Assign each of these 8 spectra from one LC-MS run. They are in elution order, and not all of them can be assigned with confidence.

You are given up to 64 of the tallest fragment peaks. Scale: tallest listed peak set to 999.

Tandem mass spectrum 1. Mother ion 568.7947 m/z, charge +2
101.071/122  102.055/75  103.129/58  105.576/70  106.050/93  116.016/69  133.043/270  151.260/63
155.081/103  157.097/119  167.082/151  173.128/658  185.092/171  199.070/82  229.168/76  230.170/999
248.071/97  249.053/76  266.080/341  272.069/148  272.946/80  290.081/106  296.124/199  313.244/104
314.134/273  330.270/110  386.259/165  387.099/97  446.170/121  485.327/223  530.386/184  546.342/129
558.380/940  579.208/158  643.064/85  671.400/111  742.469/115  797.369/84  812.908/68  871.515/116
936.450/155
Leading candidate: TVK(+229.16)PSEC(+57.02)S, 95%
Formula: C44[13C]4H82N11[15N]O17S
Error: +0.2 ppm
Backbone bonds with an ion: 5 of 7
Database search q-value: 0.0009
Ion assignments: {"immonium E": 102.055, "y1": 106.050, "immonium C(cam)": 133.043, "a2": 173.128, "intact tag": 230.170, "y2-H2O": 248.071, "y2": 266.080, "PSE-H2O internal": 296.124, "PSE internal": 314.134, "a3": 530.386, "b3": 558.380, "y5": 579.208, "b5": 742.469, "b6": 871.515, "y6": 936.450}

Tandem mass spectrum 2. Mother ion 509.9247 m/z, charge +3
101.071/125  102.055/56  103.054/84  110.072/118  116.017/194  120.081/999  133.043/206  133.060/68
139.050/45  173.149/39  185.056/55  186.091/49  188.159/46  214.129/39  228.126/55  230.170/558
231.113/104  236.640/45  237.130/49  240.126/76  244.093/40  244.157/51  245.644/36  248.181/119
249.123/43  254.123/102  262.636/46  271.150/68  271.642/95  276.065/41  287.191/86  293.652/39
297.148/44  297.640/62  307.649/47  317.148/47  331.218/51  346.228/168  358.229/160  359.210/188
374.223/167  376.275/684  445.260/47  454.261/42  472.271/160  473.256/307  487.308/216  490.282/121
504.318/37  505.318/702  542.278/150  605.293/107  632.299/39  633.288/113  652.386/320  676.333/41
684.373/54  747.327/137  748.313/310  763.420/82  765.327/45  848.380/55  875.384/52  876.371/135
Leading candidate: (+229.16)-QN(+0.98)C(+57.02)DQFEK(+229.16), 65%; alternatively (+229.16)-QNC(+57.02)DQFEK(+229.16) at M+1, 15%; alternatively (+229.16)-Q(+0.98)NC(+57.02)DQFEK(+229.16), 10%; alternatively (+229.16)-QNC(+57.02)DQ(+0.98)FEK(+229.16), 5%
Species: Bos taurus
Ion assignments (top candidate): {"immonium Q": 101.071, "immonium E": 102.055, "immonium F": 120.081, "immonium C(cam)": 133.043, "intact tag": 230.170, "DQ internal": 244.093, "y2-H2O++": 244.157, "N(+0.98)C(+57.02) internal": 276.065, "b1": 358.229, "y1": 376.275, "a2": 445.260, "b2": 473.256, "y2-H2O": 487.308, "y2": 505.318, "a3": 605.293, "b3": 633.288, "y3": 652.386, "b4": 748.313, "y4-NH3": 763.420, "a5": 848.380, "b5": 876.371}

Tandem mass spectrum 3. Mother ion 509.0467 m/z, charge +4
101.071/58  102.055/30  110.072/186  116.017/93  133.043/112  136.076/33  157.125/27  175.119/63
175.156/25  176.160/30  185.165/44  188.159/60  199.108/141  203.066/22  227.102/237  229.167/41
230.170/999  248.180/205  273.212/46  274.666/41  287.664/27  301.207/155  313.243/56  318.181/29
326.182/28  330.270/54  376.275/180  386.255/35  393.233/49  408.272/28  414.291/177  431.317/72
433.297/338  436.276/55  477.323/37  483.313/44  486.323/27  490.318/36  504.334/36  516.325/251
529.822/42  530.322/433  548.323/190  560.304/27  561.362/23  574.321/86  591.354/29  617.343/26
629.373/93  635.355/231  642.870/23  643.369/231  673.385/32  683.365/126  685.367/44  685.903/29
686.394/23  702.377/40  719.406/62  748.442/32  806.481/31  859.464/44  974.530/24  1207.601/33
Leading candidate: (+229.16)-ALC(+57.02)QK(+229.16)PEISN(+0.98)GK(+229.16), 99%
Formula: C80[13C]12H156N19[15N]3O26S
Error: -0.9 ppm
Backbone bonds with an ion: 10 of 11
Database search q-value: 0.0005
Species: Bos taurus
Ion assignments: {"immonium Q": 101.071, "immonium E": 102.055, "immonium C(cam)": 133.043, "intact tag": 230.170, "a1": 273.212, "y3++": 274.666, "b1": 301.207, "y4++": 318.181, "y1": 376.275, "b2": 414.291, "y2": 433.297, "b5++": 530.322, "y3": 548.323, "b3": 574.321, "y4-H2O": 617.343, "y4": 635.355, "b7++": 643.369, "b4": 702.377, "y5": 748.442, "y6-H2O": 859.464, "y7": 974.530}

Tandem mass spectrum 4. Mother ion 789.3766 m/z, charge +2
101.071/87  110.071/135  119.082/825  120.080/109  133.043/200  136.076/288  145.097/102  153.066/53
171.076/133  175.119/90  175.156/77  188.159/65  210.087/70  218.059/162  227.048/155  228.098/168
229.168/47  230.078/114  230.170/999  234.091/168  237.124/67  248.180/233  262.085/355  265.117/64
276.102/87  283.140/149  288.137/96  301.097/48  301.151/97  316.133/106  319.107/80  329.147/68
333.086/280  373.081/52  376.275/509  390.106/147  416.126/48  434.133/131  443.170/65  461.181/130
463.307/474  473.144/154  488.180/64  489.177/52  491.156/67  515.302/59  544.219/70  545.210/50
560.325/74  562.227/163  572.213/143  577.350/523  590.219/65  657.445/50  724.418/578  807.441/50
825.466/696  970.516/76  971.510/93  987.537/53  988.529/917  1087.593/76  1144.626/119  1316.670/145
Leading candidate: TC(+57.02)GDGVYTFNSK(+229.16), 99%
Formula: C65[13C]4H105N16[15N]O23S
Error: -0.5 ppm
Backbone bonds with an ion: 10 of 11
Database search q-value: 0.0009
Species: Bos taurus
Ion assignments: {"immonium F": 120.080, "immonium C(cam)": 133.043, "immonium Y": 136.076, "C(+57.02)G internal": 218.059, "GDG internal": 230.078, "intact tag": 230.170, "a2": 234.091, "YT-CO internal": 237.124, "b2": 262.085, "YT internal": 265.117, "b3-H2O": 301.097, "b3": 319.107, "GDGV internal": 329.147, "C(+57.02)GD internal": 333.086, "y1": 376.275, "C(+57.02)GDG internal": 390.106, "b4-H2O": 416.126, "b4": 434.133, "y2": 463.307, "b5-H2O": 473.144, "b5": 491.156, "y3-NH3": 560.325, "a6": 562.227, "b6-H2O": 572.213, "y3": 577.350, "b6": 590.219, "y4": 724.418, "y5": 825.466, "y6-H2O": 970.516, "y6-NH3": 971.510, "y6": 988.529, "y7": 1087.593, "y8": 1144.626, "y10": 1316.670}

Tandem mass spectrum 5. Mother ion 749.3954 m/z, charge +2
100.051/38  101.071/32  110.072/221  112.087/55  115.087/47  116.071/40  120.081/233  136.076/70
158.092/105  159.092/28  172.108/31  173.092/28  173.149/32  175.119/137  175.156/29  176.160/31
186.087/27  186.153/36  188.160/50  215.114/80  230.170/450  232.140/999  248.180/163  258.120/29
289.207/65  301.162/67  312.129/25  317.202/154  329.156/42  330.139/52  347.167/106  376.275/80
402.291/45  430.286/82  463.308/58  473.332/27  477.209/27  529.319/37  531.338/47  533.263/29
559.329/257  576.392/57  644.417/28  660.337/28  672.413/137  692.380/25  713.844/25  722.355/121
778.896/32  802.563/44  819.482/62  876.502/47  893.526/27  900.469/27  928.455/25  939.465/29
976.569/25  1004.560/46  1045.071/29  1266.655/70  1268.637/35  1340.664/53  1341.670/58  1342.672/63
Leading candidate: (+229.16)-SIEIFGQFN(+0.98)GR, 99%
Formula: C65[13C]4H105N16[15N]O20
Error: -4.3 ppm
Backbone bonds with an ion: 10 of 10
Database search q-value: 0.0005
Species: Bos taurus
Ion assignments: {"immonium Q": 101.071, "immonium R-NH3": 112.087, "immonium F": 120.081, "y1-NH3": 158.092, "y1": 175.119, "GQ internal": 186.087, "y2-NH3": 215.114, "intact tag": 230.170, "y2": 232.140, "a1": 289.207, "b1": 317.202, "y3-H2O": 329.156, "y3-NH3": 330.139, "y3": 347.167, "a2": 402.291, "b2": 430.286, "y4-NH3": 477.209, "a3": 531.338, "b3": 559.329, "a4": 644.417, "b4": 672.413, "b5": 819.482, "b6": 876.502, "y8": 939.465, "a7": 976.569, "b7": 1004.560, "b9": 1266.655}

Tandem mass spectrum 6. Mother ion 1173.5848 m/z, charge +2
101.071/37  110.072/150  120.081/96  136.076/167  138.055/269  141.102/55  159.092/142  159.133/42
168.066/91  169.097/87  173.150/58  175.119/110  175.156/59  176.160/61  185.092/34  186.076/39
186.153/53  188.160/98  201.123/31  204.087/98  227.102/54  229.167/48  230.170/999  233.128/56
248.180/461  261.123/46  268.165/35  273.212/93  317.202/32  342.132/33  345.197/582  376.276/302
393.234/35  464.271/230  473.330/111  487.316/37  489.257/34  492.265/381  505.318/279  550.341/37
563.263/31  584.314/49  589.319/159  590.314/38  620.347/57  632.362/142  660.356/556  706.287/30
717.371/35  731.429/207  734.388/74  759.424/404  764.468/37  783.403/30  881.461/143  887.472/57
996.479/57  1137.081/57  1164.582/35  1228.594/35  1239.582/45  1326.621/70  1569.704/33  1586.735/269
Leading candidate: (+229.16)-DFPAVPYSGWDFNDEK(+229.16) at M+1, 99%
Formula: C104[13C]8H155N21[15N]2O32
Backbone bonds with an ion: 13 of 15
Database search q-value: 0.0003
Ion assignments: {"immonium F": 120.081, "immonium Y": 136.076, "PA-CO internal": 141.102, "immonium W": 159.092, "PA internal": 169.097, "intact tag": 230.170, "PY-CO internal": 233.128, "PY internal": 261.123, "PAV internal": 268.165, "a1": 317.202, "b1": 345.197, "y1": 376.276, "a2": 464.271, "b2": 492.265, "y2": 505.318, "b3": 589.319, "y3": 620.347, "a4": 632.362, "b4": 660.356, "PYSGWD internal": 706.287, "a5": 731.429, "y4": 734.388, "b5": 759.424, "y5": 881.461, "y6": 996.479, "y8": 1239.582, "y9": 1326.621, "y11-NH3": 1569.704, "y11": 1586.735}

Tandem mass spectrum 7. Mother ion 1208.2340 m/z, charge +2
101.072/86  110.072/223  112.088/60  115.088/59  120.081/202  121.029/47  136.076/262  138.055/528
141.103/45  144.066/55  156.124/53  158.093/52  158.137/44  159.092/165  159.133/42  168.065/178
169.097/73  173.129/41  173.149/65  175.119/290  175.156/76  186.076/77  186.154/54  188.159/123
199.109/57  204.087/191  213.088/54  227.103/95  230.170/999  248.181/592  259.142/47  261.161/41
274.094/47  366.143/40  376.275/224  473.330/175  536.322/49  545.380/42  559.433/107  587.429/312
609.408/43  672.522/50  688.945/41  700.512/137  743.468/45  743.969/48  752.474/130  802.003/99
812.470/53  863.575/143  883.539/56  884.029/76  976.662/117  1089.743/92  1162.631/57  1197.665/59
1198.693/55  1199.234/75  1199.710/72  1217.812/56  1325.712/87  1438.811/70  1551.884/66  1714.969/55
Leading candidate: (+229.16)-K(+229.16)LYLIQGTQVYIFLTR at M+1, 99%
Formula: C110[13C]8H190N24[15N]2O27
Backbone bonds with an ion: 11 of 15
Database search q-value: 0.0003
Species: Bos taurus
Ion assignments: {"immonium Q": 101.072, "immonium R-NH3": 112.088, "immonium F": 120.081, "immonium Y": 136.076, "y1-NH3": 158.093, "y1": 175.119, "intact tag": 230.170, "y2-NH3": 259.142, "y4": 536.322, "a1": 559.433, "b1": 587.429, "a2": 672.522, "b2": 700.512, "b9-H2O++": 743.468, "b9-NH3++": 743.969, "b9++": 752.474, "b10++": 802.003, "y6": 812.470, "b3": 863.575, "b11++": 883.539, "b4": 976.662, "b5": 1089.743, "y10": 1197.665, "p-NH3++": 1199.234, "b6": 1217.812, "y11": 1325.712, "y12": 1438.811, "y13": 1551.884, "y14": 1714.969}

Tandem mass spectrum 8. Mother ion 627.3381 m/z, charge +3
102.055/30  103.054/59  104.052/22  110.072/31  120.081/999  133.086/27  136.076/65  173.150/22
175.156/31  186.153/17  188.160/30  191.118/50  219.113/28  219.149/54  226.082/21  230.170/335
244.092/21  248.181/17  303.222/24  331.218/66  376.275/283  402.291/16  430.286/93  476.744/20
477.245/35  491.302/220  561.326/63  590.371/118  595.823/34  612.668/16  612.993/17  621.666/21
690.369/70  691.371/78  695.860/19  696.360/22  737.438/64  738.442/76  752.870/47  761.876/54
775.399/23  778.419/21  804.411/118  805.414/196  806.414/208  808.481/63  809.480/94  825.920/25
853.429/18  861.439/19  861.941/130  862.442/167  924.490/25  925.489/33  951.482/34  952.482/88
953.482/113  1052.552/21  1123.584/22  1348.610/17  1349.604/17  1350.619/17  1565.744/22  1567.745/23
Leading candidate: unassigned

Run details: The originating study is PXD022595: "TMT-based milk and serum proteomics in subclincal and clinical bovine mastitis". The sample was taken from Bos taurus. Naturally occurring bovine mastitis was studied by quantifying milk and serum proteome changes in healthy cows, cows with subclinical mastitis and cows with clinical mastitis. Samples from individual cows were TMT sixplex labelled together with a pooled internal standard and analysed by shotgun LC-MS/MS; these runs are the serum sets. BCA protein assay; 35 µg protein reduced (DTT), alkylated (IAA), acetone-precipitated, trypsin-digested; TMT sixplex labelling with pooled internal standard; DDA LC-MS/MS on Q Exactive. The protease used was trypsin. Data were collected on Q Exactive.